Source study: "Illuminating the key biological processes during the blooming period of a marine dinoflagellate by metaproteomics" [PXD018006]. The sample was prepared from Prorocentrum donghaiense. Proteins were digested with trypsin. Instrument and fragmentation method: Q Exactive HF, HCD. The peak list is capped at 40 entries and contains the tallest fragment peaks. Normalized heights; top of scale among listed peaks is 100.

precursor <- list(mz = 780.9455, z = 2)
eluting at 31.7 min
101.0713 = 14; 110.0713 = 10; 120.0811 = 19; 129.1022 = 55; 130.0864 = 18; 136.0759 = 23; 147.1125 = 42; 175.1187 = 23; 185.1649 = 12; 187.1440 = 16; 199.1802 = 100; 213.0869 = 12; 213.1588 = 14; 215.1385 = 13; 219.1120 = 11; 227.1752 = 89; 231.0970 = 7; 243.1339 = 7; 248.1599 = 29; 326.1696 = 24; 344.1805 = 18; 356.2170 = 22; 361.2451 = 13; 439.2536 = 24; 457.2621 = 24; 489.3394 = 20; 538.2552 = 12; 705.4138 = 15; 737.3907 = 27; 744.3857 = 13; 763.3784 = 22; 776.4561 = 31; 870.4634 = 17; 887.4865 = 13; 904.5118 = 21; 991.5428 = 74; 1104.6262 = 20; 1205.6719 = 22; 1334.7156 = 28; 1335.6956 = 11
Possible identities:
1) LLETLSQATDKLTK, 0.99
PTMs: none
Chemical formula: C68H121N17O24
Monoisotopic mass: 1559.8770 Da
Precursor mass error: -0.4 ppm
Intensity explained: 78%
Cleavages seen: 11 of 13
Residues the ladder does not order: T9-D10
Fragment matches:
* 101.0713 = immonium Q
* 129.1022 = y1-18
* 130.0864 = y1-17
* 147.1125 = y1
* 187.1440 = int(TL-28)
* 199.1802 = a2
* 213.0869 = int(ET-18)
* 215.1385 = int(TL)
* 227.1752 = b2
* 231.0970 = int(ET)
* 243.1339 = int(LE)
* 248.1599 = y2
* 326.1696 = int(LET-18)
* 344.1805 = int(LET)
* 356.2170 = b3
* 361.2451 = y3
* 439.2536 = b4-18
* 457.2621 = b4
* 489.3394 = y4
* 705.4138 = y6
* 776.4561 = y7
* 887.4865 = y8-17
* 904.5118 = y8
* 991.5428 = y9
* 1104.6262 = y10
* 1205.6719 = y11
* 1334.7156 = y12